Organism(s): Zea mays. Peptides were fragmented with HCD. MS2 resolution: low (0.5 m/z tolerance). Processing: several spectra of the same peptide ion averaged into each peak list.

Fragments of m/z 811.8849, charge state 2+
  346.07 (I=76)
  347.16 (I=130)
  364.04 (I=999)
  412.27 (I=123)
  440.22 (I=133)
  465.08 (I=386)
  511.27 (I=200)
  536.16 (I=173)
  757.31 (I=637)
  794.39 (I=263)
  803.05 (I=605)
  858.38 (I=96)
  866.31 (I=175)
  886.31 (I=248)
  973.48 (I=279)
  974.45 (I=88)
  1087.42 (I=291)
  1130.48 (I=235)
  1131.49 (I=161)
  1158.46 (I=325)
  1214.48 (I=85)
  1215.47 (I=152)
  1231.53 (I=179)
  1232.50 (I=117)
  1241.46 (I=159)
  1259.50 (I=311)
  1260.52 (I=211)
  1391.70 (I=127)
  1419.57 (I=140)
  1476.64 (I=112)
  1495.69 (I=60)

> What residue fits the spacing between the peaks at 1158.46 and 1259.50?
The gap is 101.04, which matches threonine (T), residue mass 101.05.

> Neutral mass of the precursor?
1621.755 Da; that is (m/z − 1.00728) times 2.

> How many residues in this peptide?
Peptide length = 15 residues.

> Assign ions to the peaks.
346.07: y3-H2O+
364.04: y3+
412.27: a4+
440.22: b4+
465.08: y4+
511.27: b5+
536.16: y5+
757.31: b7+
803.05: precursor-H2O++
858.38: a8+
866.31: y8+
886.31: b8+
973.48: b9+
974.45: b9+ isotope
1087.42: b10+
1130.48: a11+
1158.46: b11+
1231.53: a12+
1241.46: b12-H2O+
1259.50: b12+
1260.52: b12+ isotope
1419.57: b13+
1476.64: b14+

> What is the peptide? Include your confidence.
RGILAMDESNATC[Carbamidomethyl]GK [very high, 99%]

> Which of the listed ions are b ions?
b4, b5, b7, b8, b9, b10, b11, b12, b13 and b14.

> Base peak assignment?
At m/z 364.04: y3+, corresponding to the last 3 residues (CGK), charge 1+.

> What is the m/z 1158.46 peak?
m/z 1158.46 is identified as b11+, representing the first 11 residues (RGILAMDESNA), charge 1+.

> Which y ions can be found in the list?
y3, y4, y5 and y8.